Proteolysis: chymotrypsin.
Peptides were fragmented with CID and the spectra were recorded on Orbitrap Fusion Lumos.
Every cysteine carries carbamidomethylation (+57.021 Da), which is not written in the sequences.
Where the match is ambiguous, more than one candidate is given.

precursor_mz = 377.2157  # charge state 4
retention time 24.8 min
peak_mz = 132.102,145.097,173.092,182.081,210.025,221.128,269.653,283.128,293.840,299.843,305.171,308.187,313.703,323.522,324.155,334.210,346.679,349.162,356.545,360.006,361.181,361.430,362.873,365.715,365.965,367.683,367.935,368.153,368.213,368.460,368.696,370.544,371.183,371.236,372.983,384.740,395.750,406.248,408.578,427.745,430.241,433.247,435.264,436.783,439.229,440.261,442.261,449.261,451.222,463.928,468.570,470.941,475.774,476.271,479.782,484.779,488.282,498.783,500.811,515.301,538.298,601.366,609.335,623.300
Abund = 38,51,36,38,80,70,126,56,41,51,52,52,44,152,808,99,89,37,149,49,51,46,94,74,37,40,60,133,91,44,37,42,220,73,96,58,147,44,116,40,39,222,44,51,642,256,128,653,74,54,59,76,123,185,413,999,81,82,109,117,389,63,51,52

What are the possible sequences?
KLRIQEEAVRTY
Certainty: 0.99

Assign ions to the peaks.
y1 (182.08) | y4²⁺ (269.65) | y2 (283.13) | b7³⁺ (299.84) | y5²⁺ (305.17) | b8³⁺ (323.52) | b9³⁺ (356.55) | y6-NH3²⁺ (361.18) | b6²⁺ (384.74) | b10³⁺ (408.58) | y3 (439.23) | b11³⁺ (442.26) | b7²⁺ (449.26) | b8-H2O²⁺ (475.77) | b8-NH3²⁺ (476.27) | b8²⁺ (484.78) | y4 (538.30) | y5 (609.34)

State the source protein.
Eukaryotic translation initiation factor 3 subunit C (CHLRE_04g217550v5, A0A2K3DTD5), residues 725 to 736.

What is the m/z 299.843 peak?
The peak at m/z 299.843 is b7³⁺: the first 7 residues (KLRIQEE), charge 3+.